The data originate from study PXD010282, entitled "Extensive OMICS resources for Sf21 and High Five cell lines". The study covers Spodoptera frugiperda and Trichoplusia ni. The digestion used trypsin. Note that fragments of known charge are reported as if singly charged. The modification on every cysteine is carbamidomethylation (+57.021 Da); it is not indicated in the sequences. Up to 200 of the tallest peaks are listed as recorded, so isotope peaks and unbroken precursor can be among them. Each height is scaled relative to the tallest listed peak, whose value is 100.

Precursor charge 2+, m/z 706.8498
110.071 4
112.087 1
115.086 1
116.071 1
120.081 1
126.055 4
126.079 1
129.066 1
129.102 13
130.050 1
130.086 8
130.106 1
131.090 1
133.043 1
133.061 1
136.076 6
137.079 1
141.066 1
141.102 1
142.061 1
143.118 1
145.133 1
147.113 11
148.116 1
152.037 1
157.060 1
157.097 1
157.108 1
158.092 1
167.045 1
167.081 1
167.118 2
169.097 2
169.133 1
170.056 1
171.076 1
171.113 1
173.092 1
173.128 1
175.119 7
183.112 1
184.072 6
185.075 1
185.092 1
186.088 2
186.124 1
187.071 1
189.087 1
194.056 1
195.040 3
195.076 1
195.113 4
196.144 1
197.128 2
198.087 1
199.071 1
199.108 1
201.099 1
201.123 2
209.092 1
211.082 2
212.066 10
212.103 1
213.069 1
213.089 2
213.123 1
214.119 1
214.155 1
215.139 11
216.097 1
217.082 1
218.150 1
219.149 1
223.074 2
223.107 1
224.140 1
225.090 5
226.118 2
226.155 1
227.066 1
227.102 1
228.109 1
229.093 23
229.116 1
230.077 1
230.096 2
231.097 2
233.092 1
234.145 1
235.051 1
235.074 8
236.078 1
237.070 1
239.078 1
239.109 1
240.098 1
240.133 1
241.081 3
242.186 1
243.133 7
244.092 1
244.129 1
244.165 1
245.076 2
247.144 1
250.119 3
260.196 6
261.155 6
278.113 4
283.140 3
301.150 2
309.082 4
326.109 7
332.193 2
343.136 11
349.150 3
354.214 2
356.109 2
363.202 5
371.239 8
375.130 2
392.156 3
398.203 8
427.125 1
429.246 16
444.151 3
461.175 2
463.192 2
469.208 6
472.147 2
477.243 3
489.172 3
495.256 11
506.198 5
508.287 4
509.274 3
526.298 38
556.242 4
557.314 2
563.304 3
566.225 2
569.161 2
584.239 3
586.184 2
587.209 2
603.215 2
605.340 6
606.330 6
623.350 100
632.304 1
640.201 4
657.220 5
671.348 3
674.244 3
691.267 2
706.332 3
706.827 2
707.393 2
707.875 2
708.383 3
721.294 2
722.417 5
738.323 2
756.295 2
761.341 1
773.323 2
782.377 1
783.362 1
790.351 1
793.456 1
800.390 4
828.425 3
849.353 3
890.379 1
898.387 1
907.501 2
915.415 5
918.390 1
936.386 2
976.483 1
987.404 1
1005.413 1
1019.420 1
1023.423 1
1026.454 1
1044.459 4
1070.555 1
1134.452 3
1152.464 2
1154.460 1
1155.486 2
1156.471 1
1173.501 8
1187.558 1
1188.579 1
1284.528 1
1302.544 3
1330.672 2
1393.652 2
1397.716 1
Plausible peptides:
  NNNYNAVPPPANK, near certain, 99%
Modified residues: none | Elemental formula: C61H93N19O20 | Intensity explained: 52% | Backbone bonds with an ion: 11 of 12 | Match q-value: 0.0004 | Precursor neutral mass: 1411.685 Da
Peak labels:
  129.102 y1-18
  130.086 y1-17
  130.106 y1-18 M+1
  131.090 y1-17 M+1
  136.076 immonium Y
  137.079 immonium Y M+1
  141.102 internal PA-28
  143.118 internal AV-28
  147.113 y1
  148.116 y1 M+1
  158.092 internal NA-28
  167.118 internal PP-28
  169.097 internal PA
  169.133 internal VP-28
  171.113 internal AV
  186.088 internal NA
  195.113 internal PP
  197.128 internal VP
  201.099 a2
  211.082 b2-18
  212.066 b2-17
  213.069 b2-17 M+1
  229.093 b2
  230.096 b2 M+1
  244.129 y2-17
  250.119 internal NY-28
  261.155 y2
  278.113 internal NY
  283.140 internal PAN
  326.109 b3-17
  332.193 y3
  343.136 b3
  349.150 internal YNA
  363.202 internal PPPA
  392.156 internal NNY
  429.246 y4
  463.192 internal NYNA
  477.243 internal PPPAN
  489.172 b4-17
  506.198 b4
  509.274 y5-17
  526.298 y5
  603.215 b5-17
  623.350 y6
  722.417 y7
  773.323 b7-17
  790.351 b7
  793.456 y8
  907.501 y9
  1070.555 y10